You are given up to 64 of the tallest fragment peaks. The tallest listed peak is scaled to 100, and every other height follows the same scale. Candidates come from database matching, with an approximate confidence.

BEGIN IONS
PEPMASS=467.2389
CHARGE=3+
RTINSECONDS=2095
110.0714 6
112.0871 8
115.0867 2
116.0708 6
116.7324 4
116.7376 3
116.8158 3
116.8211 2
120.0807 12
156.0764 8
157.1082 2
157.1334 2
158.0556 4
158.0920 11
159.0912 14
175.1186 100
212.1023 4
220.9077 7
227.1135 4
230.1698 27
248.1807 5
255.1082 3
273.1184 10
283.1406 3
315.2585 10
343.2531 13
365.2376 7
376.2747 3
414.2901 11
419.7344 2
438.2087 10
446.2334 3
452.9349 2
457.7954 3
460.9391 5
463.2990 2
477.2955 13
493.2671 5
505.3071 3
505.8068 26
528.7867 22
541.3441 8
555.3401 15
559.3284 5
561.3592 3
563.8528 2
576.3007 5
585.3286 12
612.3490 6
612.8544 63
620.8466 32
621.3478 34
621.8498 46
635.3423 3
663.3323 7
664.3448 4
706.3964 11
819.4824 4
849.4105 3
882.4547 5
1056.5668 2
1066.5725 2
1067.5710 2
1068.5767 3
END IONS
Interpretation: [TMT6plex]-TMNSWIPNAH
Confidence: 0.75
Observed mass: 1398.695 Da
Interpreted peaks:
m/z 110.0714: immonium H
m/z 156.0764: y1
m/z 159.0912: immonium W
m/z 227.1135: y2
m/z 230.1698: tag ion
m/z 438.2087: y4
m/z 576.3007: b3
m/z 663.3323: b4
m/z 849.4105: b5

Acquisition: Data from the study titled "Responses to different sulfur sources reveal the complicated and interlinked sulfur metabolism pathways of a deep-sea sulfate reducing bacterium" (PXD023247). In terms of species, the sample is from Oceanidesulfovibrio marinus. Conditions of this sample: run type: fraction series; strain: CS1; material: cells. The enzyme used for digestion was trypsin. For these measurements the instrument was Q Exactive Plus and fragmentation was done by HCD.